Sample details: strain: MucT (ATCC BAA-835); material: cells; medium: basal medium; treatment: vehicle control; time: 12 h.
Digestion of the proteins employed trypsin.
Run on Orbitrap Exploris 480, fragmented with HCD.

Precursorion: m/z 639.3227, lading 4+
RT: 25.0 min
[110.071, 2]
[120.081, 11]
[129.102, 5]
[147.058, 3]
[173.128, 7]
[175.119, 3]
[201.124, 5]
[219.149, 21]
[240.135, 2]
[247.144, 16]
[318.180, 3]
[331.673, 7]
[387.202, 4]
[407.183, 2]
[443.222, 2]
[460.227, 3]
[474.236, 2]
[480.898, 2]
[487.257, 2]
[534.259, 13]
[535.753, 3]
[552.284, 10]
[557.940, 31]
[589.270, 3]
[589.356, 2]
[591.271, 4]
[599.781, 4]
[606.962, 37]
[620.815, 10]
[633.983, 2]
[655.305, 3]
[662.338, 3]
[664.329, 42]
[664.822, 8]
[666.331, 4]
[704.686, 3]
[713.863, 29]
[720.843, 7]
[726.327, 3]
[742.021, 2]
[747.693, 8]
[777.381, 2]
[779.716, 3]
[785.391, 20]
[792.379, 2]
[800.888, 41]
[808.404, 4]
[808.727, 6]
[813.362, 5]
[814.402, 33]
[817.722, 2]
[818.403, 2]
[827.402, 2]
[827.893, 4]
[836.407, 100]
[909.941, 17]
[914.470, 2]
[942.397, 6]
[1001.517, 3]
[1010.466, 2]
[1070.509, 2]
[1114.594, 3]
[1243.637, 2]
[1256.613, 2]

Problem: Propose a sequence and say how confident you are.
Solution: LSLEDRTWLLEQKESHENNGR
Confidence in the match: confident, 99%

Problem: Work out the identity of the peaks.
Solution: 110.07 -> imm H; 173.13 -> a2; 175.12 -> y1; 201.12 -> b2; 407.18 -> y7++; 460.23 -> y4; 480.90 -> y12+++; 535.75 -> y9++; 589.27 -> y5; 591.27 -> y10-NH3++; 599.78 -> y10++; 655.31 -> y11-H2O++; 666.33 -> y16+++; 704.69 -> y17+++; 720.84 -> y12++; 726.33 -> y6; 747.69 -> y18+++; 777.38 -> y13++; 785.39 -> y19+++; 813.36 -> y7; 814.40 -> y20+++; 942.40 -> y8; 1001.52 -> b8; 1070.51 -> y9; 1114.59 -> b9

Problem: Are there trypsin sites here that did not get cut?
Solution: Uncut after R6 and K13; total 2.